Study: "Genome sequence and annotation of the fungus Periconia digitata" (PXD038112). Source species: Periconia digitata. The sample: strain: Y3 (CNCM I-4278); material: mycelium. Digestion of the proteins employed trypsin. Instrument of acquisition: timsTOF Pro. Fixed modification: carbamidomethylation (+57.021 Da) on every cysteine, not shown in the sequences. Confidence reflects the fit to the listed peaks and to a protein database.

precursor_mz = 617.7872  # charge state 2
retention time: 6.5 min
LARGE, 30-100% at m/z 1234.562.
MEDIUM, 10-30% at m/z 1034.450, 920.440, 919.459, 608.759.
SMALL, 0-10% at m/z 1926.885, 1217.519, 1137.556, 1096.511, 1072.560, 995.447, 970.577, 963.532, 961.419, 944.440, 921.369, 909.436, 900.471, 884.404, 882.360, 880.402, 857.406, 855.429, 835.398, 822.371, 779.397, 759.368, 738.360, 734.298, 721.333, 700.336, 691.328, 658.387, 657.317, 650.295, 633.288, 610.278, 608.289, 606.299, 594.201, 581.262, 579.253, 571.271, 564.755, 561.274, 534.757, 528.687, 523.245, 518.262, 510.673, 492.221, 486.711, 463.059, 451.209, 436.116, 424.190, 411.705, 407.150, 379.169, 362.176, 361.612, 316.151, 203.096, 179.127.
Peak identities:
- 1234.56: precursor
- 1034.45: y10
- 579.25: y5
- 650.30: y6
- 721.33: y7
- 451.21: y9-H2O^2+
- 424.19: y4-H2O
- 822.37: y8
- 316.15: b3
Sequences that fit:
  SIDPTAAHQSAH	0.99
PTMs: none
Elemental formula: C51H79N17O19
Monoisotopic mass: 1233.5738 Da
Bond coverage: 6 of 11
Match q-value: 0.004
From protein: Uncharacterized protein (PDIGIT_LOCUS10910, A0A9W4UKS9)
Location: 87-98
Organism: Periconia digitata
Neutral mass: 1233.560 Da
Peptide ends: one end was not made by the enzyme
Residues the ladder does not order: S1-I2, H8-H12